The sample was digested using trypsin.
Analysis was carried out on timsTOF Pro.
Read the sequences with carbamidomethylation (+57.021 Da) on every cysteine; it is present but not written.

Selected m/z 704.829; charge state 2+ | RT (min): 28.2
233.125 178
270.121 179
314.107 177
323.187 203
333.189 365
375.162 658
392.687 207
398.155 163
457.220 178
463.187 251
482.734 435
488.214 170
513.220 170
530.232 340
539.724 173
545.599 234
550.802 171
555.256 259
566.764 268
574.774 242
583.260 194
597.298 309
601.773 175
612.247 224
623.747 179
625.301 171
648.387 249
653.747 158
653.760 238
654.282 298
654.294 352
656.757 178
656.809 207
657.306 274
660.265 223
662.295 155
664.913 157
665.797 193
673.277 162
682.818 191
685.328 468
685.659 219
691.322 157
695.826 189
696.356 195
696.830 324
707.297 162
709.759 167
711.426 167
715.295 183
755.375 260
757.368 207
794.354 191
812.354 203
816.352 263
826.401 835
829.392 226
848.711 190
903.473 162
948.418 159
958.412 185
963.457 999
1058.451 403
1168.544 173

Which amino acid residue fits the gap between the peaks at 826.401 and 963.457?
gap=137.056; residue=histidine (H); residue mass=137.059

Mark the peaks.
y2 +WK (333.189) | y4 +YT (597.298) | y6 +AS (755.375) | y7 +A (826.401) | y8 +H (963.457) | y10++ +NA (574.774) | b3 +PYN (375.162) | b5 +AH (583.260) | b6 +A (654.294) | b8 +AS (812.354) | b9++ +Y (488.214) | b8-H2O (794.354) | b9-NH3 (958.412) | b10-H2O (1058.451) | b10-NH3++ (530.232) | a2 (233.125) | precursor-H2O++ (695.826)

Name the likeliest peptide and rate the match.
1. PYNAHAASYTWK - almost certain

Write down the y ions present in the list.
y2, y4, y6, y7, y8 and y10.